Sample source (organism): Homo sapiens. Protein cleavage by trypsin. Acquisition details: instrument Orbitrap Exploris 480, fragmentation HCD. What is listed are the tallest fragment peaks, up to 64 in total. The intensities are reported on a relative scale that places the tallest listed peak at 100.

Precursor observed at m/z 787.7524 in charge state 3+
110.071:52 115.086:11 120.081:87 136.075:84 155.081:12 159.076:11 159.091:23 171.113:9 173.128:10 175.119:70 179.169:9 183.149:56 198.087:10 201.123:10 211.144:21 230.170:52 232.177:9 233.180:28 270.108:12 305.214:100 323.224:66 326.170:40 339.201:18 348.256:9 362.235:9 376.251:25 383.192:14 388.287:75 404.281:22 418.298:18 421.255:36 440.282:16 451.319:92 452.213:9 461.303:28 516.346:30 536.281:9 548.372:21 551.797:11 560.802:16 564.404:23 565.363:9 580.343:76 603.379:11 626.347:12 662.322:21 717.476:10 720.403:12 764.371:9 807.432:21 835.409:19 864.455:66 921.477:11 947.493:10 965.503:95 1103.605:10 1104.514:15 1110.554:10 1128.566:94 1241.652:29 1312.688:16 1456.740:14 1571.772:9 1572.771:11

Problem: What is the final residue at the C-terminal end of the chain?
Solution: That is arginine (R).

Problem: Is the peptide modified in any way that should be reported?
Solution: Yes, it carries oxidation on M1 and a TMTpro tag on K2.

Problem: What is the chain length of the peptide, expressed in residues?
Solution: Its length is 19 residues.

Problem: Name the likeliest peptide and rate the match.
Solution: M[Oxidation]K[TMTpro]PLDGSALYTGSALDFVR [98%]

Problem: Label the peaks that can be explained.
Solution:
  305.21 whole tag
  965.50 y9+
  1128.57 y10+
  120.08 imm(F)
  136.08 imm(Y)
  580.34 b2+
  175.12 y1+
  864.46 y8+
  183.15 internal-PL-CO
  326.17 internal-PLD
  421.26 y3+
  516.35 b2-CH4SO+
  1241.65 y11+
  211.14 internal-PL
  807.43 y7+
  339.20 b3++
  560.80 b8++
  1312.69 y12+
  383.19 internal-PLDG
  1456.74 y14+
  720.40 y6+
  551.80 b8-H2O++
  159.08 internal-SA
  1572.77 y15+ isotope
  1110.55 y10-H2O+
  947.49 y9-H2O+
  1571.77 y15+
  536.28 y4+

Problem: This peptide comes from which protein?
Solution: Collagen alpha-3(VI) chain (COL6A3, P12111), residues 515 to 533.